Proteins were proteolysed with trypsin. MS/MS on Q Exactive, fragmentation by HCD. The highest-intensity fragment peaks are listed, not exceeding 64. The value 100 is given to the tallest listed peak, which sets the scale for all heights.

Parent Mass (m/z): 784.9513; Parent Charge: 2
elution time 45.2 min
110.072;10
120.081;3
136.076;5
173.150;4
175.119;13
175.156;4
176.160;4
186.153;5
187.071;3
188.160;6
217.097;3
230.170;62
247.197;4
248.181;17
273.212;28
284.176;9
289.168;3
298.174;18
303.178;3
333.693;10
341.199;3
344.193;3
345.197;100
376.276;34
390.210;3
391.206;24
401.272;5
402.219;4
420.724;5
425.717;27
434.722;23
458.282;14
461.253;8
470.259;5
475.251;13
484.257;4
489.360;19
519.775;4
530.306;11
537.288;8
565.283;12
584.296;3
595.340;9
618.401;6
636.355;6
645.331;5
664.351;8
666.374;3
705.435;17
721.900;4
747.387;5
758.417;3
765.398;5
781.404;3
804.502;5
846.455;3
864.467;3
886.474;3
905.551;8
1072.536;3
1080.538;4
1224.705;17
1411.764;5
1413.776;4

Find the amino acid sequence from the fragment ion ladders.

The neutral mass calculated from the precursor m/z 784.9513 and charge 2+ is 1567.888 Da.

In the y series, reading runs from the C-terminus and begins at water plus a proton (19.018):
y1 376.276: +357.258 = K(+229.16)
y2 489.360: +113.084 = L/I
y3 618.401: +129.041 = E
y4 705.435: +87.034 = S
y5 804.502: +99.067 = V
y6 905.551: +101.049 = T
y(n) 1224.705: +319.154 = perhaps R + Y (order unknown)
Delta mass, final y ion to intact peptide (MH+): 344.19 = possibly D, after taking off the terminal +229.16

Series: b; read from: N-terminus; start: a proton (1.007):
b1 345.197: +344.190 = possibly D, after taking off the terminal +229.16
b2 402.219: +57.022 = G
b3 565.283: +163.064 = Y
b4 664.351: +99.068 = V
b5 765.398: +101.047 = T
b6 864.467: +99.069 = V
b8 1080.538: +216.071 = perhaps D + T, or E + S (order unknown)
From the last b ion to the whole peptide (MH+ - H2O): 470.35 = perhaps K(+229.16) + L/I (order unknown)

Sequence with mass gaps: [gap 344.190]GYVTVSELK(+229.16). L = Leu or Ile.

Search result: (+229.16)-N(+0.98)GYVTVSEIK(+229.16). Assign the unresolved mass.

(+229.16)-N(+0.98) weighs 344.190, for the gap of 344.190.
Total: 1567.886 Da calculated, 1567.888 Da from the precursor.

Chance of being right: 0.99
Fragment ions:
345.197 b1
230.170 whole tag
376.276 y1
489.360 y2
1224.705 y9
705.435 y4
565.283 b3
537.288 a3
664.351 b4
905.551 y6
636.355 a4
618.401 y3
136.076 imm. Y
765.398 b5
747.387 b5-H2O
804.502 y5
1080.538 b8
402.219 b2
846.455 b6-H2O
864.467 b6